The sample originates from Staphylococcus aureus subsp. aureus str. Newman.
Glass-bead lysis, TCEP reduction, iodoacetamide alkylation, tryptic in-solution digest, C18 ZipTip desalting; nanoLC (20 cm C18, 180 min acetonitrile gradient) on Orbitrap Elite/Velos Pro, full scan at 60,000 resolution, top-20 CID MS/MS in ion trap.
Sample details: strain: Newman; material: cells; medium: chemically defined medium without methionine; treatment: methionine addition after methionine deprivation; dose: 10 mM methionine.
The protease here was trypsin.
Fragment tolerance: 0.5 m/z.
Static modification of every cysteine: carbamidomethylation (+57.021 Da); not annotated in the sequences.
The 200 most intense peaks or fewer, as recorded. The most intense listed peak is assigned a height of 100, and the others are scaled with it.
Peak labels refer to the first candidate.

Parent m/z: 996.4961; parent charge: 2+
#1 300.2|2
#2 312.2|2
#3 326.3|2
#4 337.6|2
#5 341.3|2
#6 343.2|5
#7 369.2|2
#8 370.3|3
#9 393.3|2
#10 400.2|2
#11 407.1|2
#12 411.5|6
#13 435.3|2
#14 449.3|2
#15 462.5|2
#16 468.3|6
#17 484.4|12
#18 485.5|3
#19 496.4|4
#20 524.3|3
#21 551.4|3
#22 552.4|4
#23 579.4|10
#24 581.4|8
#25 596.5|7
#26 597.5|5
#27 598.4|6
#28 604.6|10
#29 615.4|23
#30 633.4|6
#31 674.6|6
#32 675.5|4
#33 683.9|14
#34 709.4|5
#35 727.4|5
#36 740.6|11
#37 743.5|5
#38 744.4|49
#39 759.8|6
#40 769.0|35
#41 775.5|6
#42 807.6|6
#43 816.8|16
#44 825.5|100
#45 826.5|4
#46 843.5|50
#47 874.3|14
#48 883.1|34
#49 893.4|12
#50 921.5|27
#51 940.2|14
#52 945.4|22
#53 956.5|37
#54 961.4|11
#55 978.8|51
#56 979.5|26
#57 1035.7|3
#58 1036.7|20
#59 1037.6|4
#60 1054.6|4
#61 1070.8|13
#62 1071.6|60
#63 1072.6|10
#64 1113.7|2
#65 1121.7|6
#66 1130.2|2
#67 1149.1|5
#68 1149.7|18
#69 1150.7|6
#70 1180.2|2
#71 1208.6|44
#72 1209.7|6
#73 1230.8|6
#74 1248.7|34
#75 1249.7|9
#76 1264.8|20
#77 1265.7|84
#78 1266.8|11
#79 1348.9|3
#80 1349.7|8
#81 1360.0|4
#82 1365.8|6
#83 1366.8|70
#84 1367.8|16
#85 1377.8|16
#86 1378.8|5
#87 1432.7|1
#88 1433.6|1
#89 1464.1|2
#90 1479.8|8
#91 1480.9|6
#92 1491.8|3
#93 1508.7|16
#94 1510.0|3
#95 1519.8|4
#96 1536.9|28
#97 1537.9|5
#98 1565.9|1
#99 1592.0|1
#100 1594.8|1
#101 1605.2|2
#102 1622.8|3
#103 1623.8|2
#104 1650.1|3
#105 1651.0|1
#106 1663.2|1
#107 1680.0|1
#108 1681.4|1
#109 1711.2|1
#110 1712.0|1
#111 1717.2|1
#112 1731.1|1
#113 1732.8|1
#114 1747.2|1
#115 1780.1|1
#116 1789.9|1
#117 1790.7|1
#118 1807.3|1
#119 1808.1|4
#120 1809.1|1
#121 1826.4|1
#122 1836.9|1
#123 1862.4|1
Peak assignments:
ion	m/z
y3	370.3
y4	484.4
y5	615.4
y6	744.4
y7	843.5
y8	956.5
y9	1071.6
y10	1208.6
y11	1265.7
y11^2	633.4
y12	1366.8
y12^2	683.9
y13	1479.8
y13^2	740.6
y14	1536.9
y14^2	769.0
y16^2	883.1
y17^2	940.2
b3	343.2
b9	921.5
b10	1036.7
b11	1149.7
b12	1248.7
b13	1377.8
b14	1508.7
b15	1622.8
y9-NH3	1054.6
y14-NH3	1519.8
y16-H2O^2	874.3
b5-NH3	496.4
b7-H2O	709.4
b12-H2O	1230.8
b14-NH3	1491.8
a11	1121.7
y15^2 or y7-H2O	825.5
b10 iso1	1037.6
y9 iso1	1072.6
b11 iso1	1150.7
y10 iso1	1209.7
b12 iso1	1249.7
y11 iso1	1266.8
y12 iso1	1367.8
b13 iso1	1378.8
y13 iso1	1480.9
y14 iso1	1537.9
b15 iso1	1623.8
Best match: LNDLGLTGHDIVEMNGQR(+10)
Reliability: 99%
PTMs: a heavy SILAC label on R18
Theoretical neutral mass: 1990.9770 Da
Mass error: +0.3 ppm
Bonds covered: 15 of 17
Protein's organism: Staphylococcus aureus
Residues the ladder does not order: G16-R18